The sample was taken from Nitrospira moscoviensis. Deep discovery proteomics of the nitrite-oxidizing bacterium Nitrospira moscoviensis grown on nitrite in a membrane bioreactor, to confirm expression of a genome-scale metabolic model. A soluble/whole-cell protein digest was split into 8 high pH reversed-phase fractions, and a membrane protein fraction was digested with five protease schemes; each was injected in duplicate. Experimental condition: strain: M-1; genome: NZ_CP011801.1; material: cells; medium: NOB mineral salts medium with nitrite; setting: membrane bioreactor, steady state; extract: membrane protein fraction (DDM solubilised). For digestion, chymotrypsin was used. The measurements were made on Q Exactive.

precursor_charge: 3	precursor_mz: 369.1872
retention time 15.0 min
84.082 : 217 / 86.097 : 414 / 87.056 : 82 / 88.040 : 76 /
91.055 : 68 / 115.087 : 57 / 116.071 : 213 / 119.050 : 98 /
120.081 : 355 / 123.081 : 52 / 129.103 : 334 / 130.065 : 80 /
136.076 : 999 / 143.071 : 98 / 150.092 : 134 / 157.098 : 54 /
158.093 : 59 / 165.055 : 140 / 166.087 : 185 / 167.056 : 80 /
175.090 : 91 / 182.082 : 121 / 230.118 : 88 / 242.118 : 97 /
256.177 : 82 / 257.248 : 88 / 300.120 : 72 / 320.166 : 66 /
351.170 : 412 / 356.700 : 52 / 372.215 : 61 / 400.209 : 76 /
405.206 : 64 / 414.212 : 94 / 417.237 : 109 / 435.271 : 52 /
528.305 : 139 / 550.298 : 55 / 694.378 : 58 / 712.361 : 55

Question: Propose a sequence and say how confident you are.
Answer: RGWKPSDPY
ID confidence: 99%
Competing matches: n/a

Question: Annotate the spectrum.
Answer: 84.082 = Imm-K-NH3, 88.040 = Imm-D, 136.076 = Imm-Y, 182.082 = y1, 300.120 = internal-PSD, 356.700 = b6++, 372.215 = a3, 400.209 = b3, 405.206 = b7-H2O++, 414.212 = b7++, 528.305 = b4, 694.378 = b6-H2O

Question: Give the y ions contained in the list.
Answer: y1.

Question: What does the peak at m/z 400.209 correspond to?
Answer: Peak m/z 400.209 -> b3: the first 3 residues (RGW), charge 1+.

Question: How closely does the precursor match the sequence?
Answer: Theoretical m/z 369.1857; mass error +4.1 ppm.

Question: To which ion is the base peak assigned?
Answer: The signal at m/z 136.076 is annotated Imm-Y: the immonium ion of tyrosine.